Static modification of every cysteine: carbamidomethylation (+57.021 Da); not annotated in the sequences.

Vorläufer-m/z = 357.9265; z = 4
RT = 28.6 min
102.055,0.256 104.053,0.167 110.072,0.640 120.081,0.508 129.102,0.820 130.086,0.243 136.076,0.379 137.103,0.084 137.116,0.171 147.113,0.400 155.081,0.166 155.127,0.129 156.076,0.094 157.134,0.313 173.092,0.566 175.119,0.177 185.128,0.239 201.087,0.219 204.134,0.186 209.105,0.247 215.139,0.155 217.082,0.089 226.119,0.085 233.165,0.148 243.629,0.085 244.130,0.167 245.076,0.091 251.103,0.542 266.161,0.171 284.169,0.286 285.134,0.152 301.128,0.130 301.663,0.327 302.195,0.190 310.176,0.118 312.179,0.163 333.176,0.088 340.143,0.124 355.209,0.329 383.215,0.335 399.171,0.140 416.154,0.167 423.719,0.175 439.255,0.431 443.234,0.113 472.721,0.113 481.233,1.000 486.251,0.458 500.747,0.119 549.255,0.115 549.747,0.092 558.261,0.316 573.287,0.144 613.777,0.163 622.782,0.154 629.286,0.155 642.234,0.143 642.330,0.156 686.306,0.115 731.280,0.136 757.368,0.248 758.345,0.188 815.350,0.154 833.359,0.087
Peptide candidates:
  LAEDDKDGVMAHK: 99%
Modifications: none
Error: +3.8 ppm
Bond coverage: 9 of 12
Annotation:
102.055,0.256[imm E] 104.053,0.167[imm M] 110.072,0.640[imm H] 120.081,0.508[?] 129.102,0.820[y1-H2O] 130.086,0.243[y1-NH3] 136.076,0.379[?] 137.103,0.084[?] 137.116,0.171[?] 147.113,0.400[y1] 155.081,0.166[?] 155.127,0.129[?] 156.076,0.094[?] 157.134,0.313[a2] 173.092,0.566[?] 175.119,0.177[?] 185.128,0.239[b2] 201.087,0.219[?] 204.134,0.186[?] 209.105,0.247[?] 215.139,0.155[?] 217.082,0.089[?] 226.119,0.085[?] 233.165,0.148[?] 243.629,0.085[y4^2] 244.130,0.167[?] 245.076,0.091[?] 251.103,0.542[?] 266.161,0.171[y2-H2O] 284.169,0.286[y2] 285.134,0.152[?] 301.128,0.130[?] 301.663,0.327[?] 302.195,0.190[?] 310.176,0.118[?] 312.179,0.163[?] 333.176,0.088[?] 340.143,0.124[MAH internal] 355.209,0.329[y3] 383.215,0.335[?] 399.171,0.140[?] 416.154,0.167[?] 423.719,0.175[?] 439.255,0.431[?] 443.234,0.113[y8^2] 472.721,0.113[?] 481.233,1.000[?] 486.251,0.458[y4] 500.747,0.119[y9^2] 549.255,0.115[y10-H2O^2] 549.747,0.092[y10-NH3^2] 558.261,0.316[y10^2] 573.287,0.144[?] 613.777,0.163[y11-H2O^2] 622.782,0.154[y11^2] 629.286,0.155[?] 642.234,0.143[?] 642.330,0.156[?] 686.306,0.115[?] 731.280,0.136[?] 757.368,0.248[y7] 758.345,0.188[?] 815.350,0.154[?] 833.359,0.087[?]

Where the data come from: Taxonomy: Homo sapiens. The sample: material: prostate tissue, FFPE radical prostatectomy; extract: whole cell protein extract, FASP digest; method: super-SILAC spike-in, SAX fractionation, Q Exactive. The digesting enzyme was trypsin. How were the ions fragmented? By HCD.